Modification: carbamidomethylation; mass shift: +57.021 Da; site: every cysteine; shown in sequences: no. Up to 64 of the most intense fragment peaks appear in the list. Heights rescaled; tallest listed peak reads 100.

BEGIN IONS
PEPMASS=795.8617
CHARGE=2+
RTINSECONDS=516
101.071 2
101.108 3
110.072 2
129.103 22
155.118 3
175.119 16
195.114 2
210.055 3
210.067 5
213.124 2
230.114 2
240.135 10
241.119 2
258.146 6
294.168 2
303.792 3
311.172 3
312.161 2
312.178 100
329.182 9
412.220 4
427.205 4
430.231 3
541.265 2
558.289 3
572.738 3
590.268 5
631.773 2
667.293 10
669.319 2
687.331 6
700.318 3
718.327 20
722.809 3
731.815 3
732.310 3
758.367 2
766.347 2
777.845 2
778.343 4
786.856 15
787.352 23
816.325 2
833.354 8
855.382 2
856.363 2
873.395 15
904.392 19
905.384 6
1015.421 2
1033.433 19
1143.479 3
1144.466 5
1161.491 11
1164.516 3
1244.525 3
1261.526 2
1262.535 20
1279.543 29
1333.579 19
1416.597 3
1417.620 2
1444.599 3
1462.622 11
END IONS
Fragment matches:
* 175.119 = y1 +R
* 312.178 = y2 +H
* 427.205 = y3 +D
* 590.268 = y4 +Y
* 718.327 = y5 +Q
* 833.354 = y6 +D
* 904.392 = y7 +A
* 1033.433 = y8 +E
* 1161.491 = y9 +Q
* 1262.535 = y10 +T
* 631.773 = y10++
* 1333.579 = y11 +A
* 667.293 = y11++
* 1462.622 = y12 +E
* 731.815 = y12++
* 258.146 = b2 +KE
* 329.182 = b3 +A
* 430.231 = b4 +T
* 558.289 = b5 +Q
* 687.331 = b6 +E
* 758.367 = b7 +A
* 873.395 = b8 +D
* 1164.516 = b10 +QY
* 1279.543 = b11 +D
* 1416.597 = b12 +H
* 294.168 = y2-H2O
* 700.318 = y5-H2O
* 816.325 = y6-NH3
* 1015.421 = y8-H2O
* 1143.479 = y9-H2O
* 1144.466 = y9-NH3
* 572.738 = y9-NH3++
* 1244.525 = y10-H2O
* 1444.599 = y12-H2O
* 722.809 = y12-H2O++
* 240.135 = b2-H2O
* 241.119 = b2-NH3
* 311.172 = b3-H2O
* 412.220 = b4-H2O
* 541.265 = b5-NH3
* 669.319 = b6-H2O
* 855.382 = b8-H2O
* 856.363 = b8-NH3
* 1261.526 = b11-H2O
* 101.108 = a1
* 786.856 = parent-H2O++
* 787.352 = parent-NH3++
* 230.114 = internal-TQ
* 101.071 = imm Q
* 110.072 = imm H
* 732.310 = y12++ isotope
Candidates, best first: {"KEATQEADQYDHR": "99%"}
Calculated mass: 1589.7070 Da | Share of listed intensity explained: 89% | Backbone bonds with an ion: 12 of 12 | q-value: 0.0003 | Precursor neutral mass: 1589.709 Da | Peptide ends: one end was not made by the enzyme | Residues the ladder does not order: none

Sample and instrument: Source organism: Actinia fragacea. Sample conditions: extract: SDT buffer protein extract, trypsin digest. Proteolysis was carried out with trypsin. Instrument used: Q Exactive HF. Fragmentation used: HCD.